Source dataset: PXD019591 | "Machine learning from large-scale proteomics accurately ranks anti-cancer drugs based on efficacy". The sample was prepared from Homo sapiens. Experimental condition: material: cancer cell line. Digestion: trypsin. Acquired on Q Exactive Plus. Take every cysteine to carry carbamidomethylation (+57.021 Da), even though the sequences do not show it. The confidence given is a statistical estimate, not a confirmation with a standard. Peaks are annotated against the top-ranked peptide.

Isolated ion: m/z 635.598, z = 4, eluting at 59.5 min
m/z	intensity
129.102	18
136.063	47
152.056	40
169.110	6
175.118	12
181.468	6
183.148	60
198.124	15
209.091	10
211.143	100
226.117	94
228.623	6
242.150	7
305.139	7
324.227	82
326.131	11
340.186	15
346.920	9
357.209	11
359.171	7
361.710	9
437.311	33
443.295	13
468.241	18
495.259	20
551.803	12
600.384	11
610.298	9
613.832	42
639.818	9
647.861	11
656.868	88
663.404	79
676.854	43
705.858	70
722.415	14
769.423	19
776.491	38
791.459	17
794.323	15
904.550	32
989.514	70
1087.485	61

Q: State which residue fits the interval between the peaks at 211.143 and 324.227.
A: Gap: 113.084 | Match: leucine or isoleucine (L/I) | Residue mass: 113.084

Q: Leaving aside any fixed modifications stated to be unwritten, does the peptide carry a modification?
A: Yes, this peptide carries phosphorylation on S18.

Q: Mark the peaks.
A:
- 129.10: y1-H2O
- 183.15: a2
- 198.12: int(QP-CO)
- 211.14: b2
- 226.12: int(QP)
- 242.15: int(LQ)
- 324.23: b3
- 340.19: int(LPE)
- 437.31: b4
- 443.30: y4
- 468.24: int(PELQ)
- 495.26: y9-H3PO4++
- 551.80: y10-H3PO4++
- 610.30: y5
- 656.87: y12-H3PO4++
- 663.40: b6
- 705.86: y12++
- 769.42: y14-H3PO4++
- 776.49: b7
- 904.55: b8
- 989.51: y9-H3PO4
- 1087.49: y9

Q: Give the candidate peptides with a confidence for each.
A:
  LPLLPELQPQPLLPQHDS[Phospho]PAKK, very strong, 99%

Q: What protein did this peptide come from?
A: Pantothenate kinase 1 (PANK1, Q8TE04), residues 198 to 219.

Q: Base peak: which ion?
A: m/z 211.143, ion b2, the first 2 residues (LP), charge 1+.

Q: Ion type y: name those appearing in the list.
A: y4, y5, y9 and y12.

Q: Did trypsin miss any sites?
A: Number missed: 1, directly after K21.